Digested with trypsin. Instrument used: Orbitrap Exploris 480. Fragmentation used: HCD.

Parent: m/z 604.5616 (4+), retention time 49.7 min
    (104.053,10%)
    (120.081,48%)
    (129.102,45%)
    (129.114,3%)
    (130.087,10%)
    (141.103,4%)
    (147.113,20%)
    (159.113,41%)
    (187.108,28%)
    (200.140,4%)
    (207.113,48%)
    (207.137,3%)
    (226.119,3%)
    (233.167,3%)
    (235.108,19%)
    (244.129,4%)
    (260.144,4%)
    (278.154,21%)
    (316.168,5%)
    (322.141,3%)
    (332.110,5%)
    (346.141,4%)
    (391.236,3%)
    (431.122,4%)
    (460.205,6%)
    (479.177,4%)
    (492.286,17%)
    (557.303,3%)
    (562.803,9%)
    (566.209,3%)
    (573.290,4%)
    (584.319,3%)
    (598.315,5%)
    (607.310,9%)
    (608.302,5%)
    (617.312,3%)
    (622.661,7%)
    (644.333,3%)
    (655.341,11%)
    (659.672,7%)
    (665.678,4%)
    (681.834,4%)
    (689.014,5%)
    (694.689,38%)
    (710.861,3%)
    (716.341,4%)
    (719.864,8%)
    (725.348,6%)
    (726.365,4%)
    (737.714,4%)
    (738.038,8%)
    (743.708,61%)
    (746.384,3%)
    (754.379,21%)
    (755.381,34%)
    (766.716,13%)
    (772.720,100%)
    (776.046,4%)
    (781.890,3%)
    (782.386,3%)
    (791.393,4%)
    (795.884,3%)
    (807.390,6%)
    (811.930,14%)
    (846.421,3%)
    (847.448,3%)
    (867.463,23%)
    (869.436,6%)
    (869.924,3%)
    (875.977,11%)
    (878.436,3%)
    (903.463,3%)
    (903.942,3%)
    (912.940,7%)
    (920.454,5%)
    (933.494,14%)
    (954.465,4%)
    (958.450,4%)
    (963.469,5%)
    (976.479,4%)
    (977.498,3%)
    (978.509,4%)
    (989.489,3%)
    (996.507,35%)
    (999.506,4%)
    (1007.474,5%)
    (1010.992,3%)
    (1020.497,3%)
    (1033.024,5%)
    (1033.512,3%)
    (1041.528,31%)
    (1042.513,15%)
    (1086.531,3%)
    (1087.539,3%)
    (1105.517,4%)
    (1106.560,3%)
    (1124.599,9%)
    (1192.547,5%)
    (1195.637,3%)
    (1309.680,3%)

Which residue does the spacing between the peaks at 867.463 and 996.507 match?
The step is 129.044; glutamate (E) has residue mass 129.043 and matches it.

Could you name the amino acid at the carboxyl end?
Lysine, symbol K.

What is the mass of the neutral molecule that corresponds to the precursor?
It is 2414.217 Da, since (m/z − 1.00728) × 4 gives that value.

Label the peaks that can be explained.
772.720 y20+++, 743.708 y19+++, 207.113 internal-SF-CO, 120.081 imm(F), 129.102 y1-H2O, 159.113 a2, 694.689 y18+++, 996.507 y8, 755.381 y13++, 1041.528 y18++, 187.108 b2, 867.463 y7, 278.154 y2, 754.379 y6, 147.113 y1, 235.108 internal-SF, 492.286 y4, 933.494 y16++, 811.930 y14++, 875.977 y15++, 655.341 y11++, 130.087 y1-NH3, 104.053 imm(M), 607.310 y5, 562.803 y9++, 1124.599 y9, 719.864 y12++, 622.661 y16+++, 460.205 internal-SEDK, 332.110 internal-SED, 316.168 b3-H2O, 598.315 y10++, 1033.024 y18-NH3++, 244.129 internal-DK, 665.678 y17+++, 260.144 y2-H2O, 978.509 y8-H2O, 479.177 internal-FSED, 200.140 internal-AK, 1309.680 y11, 977.498 b9, 322.141 internal-SFS, 391.236 y3, 584.319 y15+++, 989.489 y17-NH3++, 710.861 y12-H2O++, 1106.560 y19-NH3++, 746.384 y13-H2O++, 1195.637 y10

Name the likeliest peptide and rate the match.
VSFSEDKIAENAKELFDTLMK (prob. 0.99)

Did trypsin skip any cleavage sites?
The peptide has 2, after K7 and K13.

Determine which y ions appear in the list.
y1, y2, y3, y4, y5, y6, y7, y8, y9, y10, y11, y12, y13, y14, y15, y16, y17, y18, y19 and y20.

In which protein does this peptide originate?
Large ribosomal subunit protein uL1 (rplA, F0RA33, Cellulophaga lytica), residues 178 to 198.